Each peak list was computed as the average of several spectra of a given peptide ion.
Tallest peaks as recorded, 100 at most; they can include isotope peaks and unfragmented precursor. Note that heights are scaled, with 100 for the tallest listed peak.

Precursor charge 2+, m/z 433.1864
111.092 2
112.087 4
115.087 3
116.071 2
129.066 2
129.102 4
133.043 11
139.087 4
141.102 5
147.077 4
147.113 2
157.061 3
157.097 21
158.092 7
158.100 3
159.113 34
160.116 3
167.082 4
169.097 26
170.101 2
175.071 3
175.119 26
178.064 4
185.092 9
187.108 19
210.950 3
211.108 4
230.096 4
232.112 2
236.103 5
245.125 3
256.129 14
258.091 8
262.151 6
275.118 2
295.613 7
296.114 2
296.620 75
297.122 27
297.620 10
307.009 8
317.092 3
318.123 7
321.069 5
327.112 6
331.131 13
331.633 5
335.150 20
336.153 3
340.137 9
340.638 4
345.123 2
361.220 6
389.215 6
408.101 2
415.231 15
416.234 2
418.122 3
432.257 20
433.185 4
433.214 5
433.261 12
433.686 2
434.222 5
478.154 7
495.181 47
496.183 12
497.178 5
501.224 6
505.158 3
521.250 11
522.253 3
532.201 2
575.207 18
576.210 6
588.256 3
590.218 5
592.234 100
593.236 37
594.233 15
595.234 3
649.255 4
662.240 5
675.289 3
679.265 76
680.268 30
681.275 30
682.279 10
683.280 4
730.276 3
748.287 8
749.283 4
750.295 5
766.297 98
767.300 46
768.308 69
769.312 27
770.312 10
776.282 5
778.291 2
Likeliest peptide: VSSPC[Carbamidomethyl]C[Carbamidomethyl]R (99%)
PTMs: carbamidomethylation on C5 and carbamidomethylation on C6; Share of listed intensity explained: 72%; Bond coverage: 6 of 6; Residues whose order the peaks leave open: none
Peak annotations:
  112.09 imm R-NH3
  133.04 imm C(cam)
  147.08 SS-CO internal
  157.06 SS-H2O internal
  157.10 SP-CO internal
  158.09 y1-NH3
  158.10 SP-CO internal M+1
  159.11 a2
  160.12 a2 M+1
  167.08 SP-H2O internal
  169.10 b2-H2O
  170.10 b2-H2O M+1
  175.07 SS internal
  175.12 y1
  185.09 SP internal
  187.11 b2
  230.10 PC[Carbamidomethyl]-CO internal
  256.13 b3-H2O
  258.09 PC[Carbamidomethyl] internal
  296.62 y4++
  297.12 y4++ M+1
  297.62 y4++ M+2
  318.12 y2-NH3
  321.07 C[Carbamidomethyl]C[Carbamidomethyl] internal
  327.11 SPC[Carbamidomethyl]-H2O internal
  331.13 y5-H2O++
  331.63 y5-H2O++ M+1
  335.15 y2
  336.15 y2 M+1
  340.14 y5++
  340.64 y5++ M+1
  345.12 SPC[Carbamidomethyl] internal
  418.12 PC[Carbamidomethyl]C[Carbamidomethyl] internal
  433.19 precursor++
  433.69 precursor++ M+1
  478.15 y3-NH3
  495.18 y3
  496.18 y3 M+1
  497.18 y3 M+2
  505.16 SPC[Carbamidomethyl]C[Carbamidomethyl] internal
  575.21 y4-NH3
  576.21 y4-NH3 M+1
  592.23 y4
  593.24 y4 M+1
  594.23 y4 M+2
  595.23 y4 M+3
  662.24 y5-NH3
  679.27 y5
  680.27 y5 M+1
  748.29 y6-H2O
  749.28 y6-H2O M+1
  766.30 y6
  767.30 y6 M+1

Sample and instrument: The analysed material came from Homo sapiens. Fragmentation method: HCD.